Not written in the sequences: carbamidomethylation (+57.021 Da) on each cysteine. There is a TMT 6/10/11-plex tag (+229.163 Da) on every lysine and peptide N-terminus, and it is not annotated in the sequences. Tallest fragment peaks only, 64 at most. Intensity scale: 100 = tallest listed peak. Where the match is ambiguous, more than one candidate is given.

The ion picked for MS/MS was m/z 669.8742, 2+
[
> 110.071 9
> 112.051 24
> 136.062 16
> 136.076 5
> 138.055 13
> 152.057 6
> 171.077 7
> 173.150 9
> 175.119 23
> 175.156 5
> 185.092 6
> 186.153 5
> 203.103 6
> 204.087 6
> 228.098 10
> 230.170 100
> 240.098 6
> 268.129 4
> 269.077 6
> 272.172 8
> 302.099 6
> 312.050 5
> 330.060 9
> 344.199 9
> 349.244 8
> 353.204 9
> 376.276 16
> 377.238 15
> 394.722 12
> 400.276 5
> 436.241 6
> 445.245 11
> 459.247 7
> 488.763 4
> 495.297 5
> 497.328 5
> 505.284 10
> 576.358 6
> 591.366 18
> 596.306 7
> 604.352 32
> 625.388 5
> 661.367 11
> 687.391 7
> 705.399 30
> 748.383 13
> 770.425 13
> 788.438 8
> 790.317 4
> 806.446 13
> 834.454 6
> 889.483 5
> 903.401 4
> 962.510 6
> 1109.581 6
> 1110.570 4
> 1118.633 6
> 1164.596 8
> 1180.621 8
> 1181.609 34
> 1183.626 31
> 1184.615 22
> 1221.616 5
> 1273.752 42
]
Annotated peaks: 376.276 y1 | 591.366 y3 | 834.454 y5 | 962.510 y6 | 377.238 b1 | 748.383 b4 | 349.244 a1 | 661.367 parent-NH3 2+ | 230.170 whole tag
Candidate: FQQDSQK [0.90]
PTMs: only the fixed ones | Calculated monoisotopic mass: 1337.7345 Da | Mass error: -0.5 ppm | Explained intensity: 25% | Cleavages seen: 4 of 6 | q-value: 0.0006 | Taxon: Homo sapiens | Precursor neutral mass: 1337.734 Da | Residues whose order the peaks leave open: Q3-D4, S5-Q6

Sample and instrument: Derived from Homo sapiens. Conditions of this sample: material: esophageal biopsy; multiplexed: Barrett's esophagus, paired adjacent normal and non-Barrett's control biopsies. Proteins were proteolysed with trypsin. Acquisition instrument: Q Exactive HF-X. Note that fragments of known charge are reported as if singly charged.